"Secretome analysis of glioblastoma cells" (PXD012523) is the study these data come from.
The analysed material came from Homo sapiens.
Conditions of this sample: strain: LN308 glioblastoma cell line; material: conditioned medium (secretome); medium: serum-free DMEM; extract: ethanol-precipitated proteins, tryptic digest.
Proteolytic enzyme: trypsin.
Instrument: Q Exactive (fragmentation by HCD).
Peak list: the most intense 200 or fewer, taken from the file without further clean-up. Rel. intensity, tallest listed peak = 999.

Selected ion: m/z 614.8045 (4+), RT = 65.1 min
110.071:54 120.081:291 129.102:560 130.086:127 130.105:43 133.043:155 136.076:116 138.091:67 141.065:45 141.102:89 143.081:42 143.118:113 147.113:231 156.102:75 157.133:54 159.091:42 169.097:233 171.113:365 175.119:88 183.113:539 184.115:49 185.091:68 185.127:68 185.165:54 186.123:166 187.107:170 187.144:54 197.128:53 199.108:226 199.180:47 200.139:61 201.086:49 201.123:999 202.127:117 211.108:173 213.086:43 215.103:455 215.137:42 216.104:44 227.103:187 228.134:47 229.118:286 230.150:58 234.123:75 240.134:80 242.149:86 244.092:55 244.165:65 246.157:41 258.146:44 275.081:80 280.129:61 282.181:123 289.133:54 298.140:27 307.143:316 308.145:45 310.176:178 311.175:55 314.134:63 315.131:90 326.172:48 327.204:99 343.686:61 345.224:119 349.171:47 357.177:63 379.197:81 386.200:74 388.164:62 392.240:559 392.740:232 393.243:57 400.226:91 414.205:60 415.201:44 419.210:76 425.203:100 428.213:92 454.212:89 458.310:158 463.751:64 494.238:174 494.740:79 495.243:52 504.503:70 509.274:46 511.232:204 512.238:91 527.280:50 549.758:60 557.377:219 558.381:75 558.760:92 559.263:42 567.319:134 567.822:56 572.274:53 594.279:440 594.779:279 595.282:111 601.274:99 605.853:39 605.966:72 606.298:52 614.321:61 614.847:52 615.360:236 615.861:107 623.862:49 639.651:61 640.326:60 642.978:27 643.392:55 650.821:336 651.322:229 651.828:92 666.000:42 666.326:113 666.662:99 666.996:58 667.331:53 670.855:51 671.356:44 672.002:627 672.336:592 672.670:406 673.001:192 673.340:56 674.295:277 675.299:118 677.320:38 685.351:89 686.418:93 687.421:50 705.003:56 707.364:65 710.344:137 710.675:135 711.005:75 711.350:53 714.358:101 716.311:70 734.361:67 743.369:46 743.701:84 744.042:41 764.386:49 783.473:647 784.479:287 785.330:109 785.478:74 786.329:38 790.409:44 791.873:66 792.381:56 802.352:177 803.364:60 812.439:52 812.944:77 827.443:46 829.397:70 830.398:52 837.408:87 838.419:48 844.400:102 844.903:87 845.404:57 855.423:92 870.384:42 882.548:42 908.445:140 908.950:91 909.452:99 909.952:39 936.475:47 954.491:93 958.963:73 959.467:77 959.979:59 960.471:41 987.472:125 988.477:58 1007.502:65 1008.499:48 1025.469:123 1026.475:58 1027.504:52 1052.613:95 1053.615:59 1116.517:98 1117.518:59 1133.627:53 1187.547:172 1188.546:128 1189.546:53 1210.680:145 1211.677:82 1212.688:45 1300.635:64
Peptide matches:
- EVVDPTKC(cam)NLLAEK(cam)QYGFC(cam)K 90%
Modified residues: carbamidomethylation on C8, carbamidomethylation on K14 and carbamidomethylation on C19 | Elemental formula: C107H170N28O34S2 | Calculated mass: 2455.1876 Da | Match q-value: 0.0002 | Protein match: Alpha-2-HS-glycoprotein (AHSG, P12763) | Position in protein: 212-231 | Measured neutral mass: 2455.189 Da | Stretches of unproven order: E1-V2
Marked peaks: 147.113 y_1, 307.143 y_2, 454.212 y_3, 511.232 y_4, 674.295 y_5, 802.352 y_6, 987.472 y_7, 494.238 y_7++, 1116.517 y_8, 558.760 y_8++, 1187.547 y_9, 594.279 y_9++, 1300.635 y_10, 650.821 y_10++, 707.364 y_11++, 764.386 y_12++, 844.400 y_13++, 908.445 y_14++, 605.966 y_14+++, 958.963 y_15++, 639.651 y_15+++, 1007.502 y_16++, 672.002 y_16+++, 710.344 y_17+++, 743.369 y_18+++, 229.118 b_2, 129.102 y_1-H2O, 130.086 y_1-NH3, 289.133 y_2-H2O, 785.330 y_6-NH3, 549.758 y_8-H2O++, 211.108 b_2-H2O, 310.176 b_3-H2O, 425.203 b_4-H2O, 1025.469 b_9-H2O, 201.123 a_2, 157.133 internal LA-CO, 171.113 internal PT-CO, 185.091 internal DP-CO, 185.127 internal LA, 187.107 internal VD-CO, 199.108 internal PT, 200.139 internal NL-CO, 201.086 internal AE, 213.086 internal DP, 215.103 internal VD, 228.134 internal NL, 230.150 internal TK, 275.081 internal C(cam)N, 314.134 internal DPT, 327.204 internal PTK, 388.164 internal C(cam)NL, 601.274 internal PTKC(cam)N, 714.358 internal PTKC(cam)NL, 120.081 Imm-F, 133.043 Imm-C(cam), 136.076 Imm-Y, 130.105 y_1-H2O iso1, 202.127 a_2 iso1, 216.104 internal VD iso1, 308.145 y_2 iso1, 494.740 y_7++ iso1, 495.243 y_7++ iso2, 512.238 y_4 iso1, 559.263 y_8++ iso1, 594.779 y_9++ iso1, 595.282 y_9++ iso2, 606.298 y_14+++ iso1, 651.322 y_10++ iso1, 651.828 y_10++ iso2, 672.336 y_16+++ iso1, 672.670 y_16+++ iso2, 673.001 y_16+++ iso3, 675.299 y_5 iso1, 710.675 y_17+++ iso1, 711.005 y_17+++ iso2, 743.701 y_18+++ iso1, 744.042 y_18+++ iso2, 786.329 y_6-NH3 iso1, 844.903 y_13++ iso1, 845.404 y_13++ iso2, 908.950 y_14++ iso1, 909.452 y_14++ iso2, 909.952 y_14++ iso3, 959.467 y_15++ iso1, 988.477 y_7 iso1, 1026.475 b_9-H2O iso1, 1117.518 y_8 iso1, 1188.546 y_9 iso1, 1189.546 y_9 iso2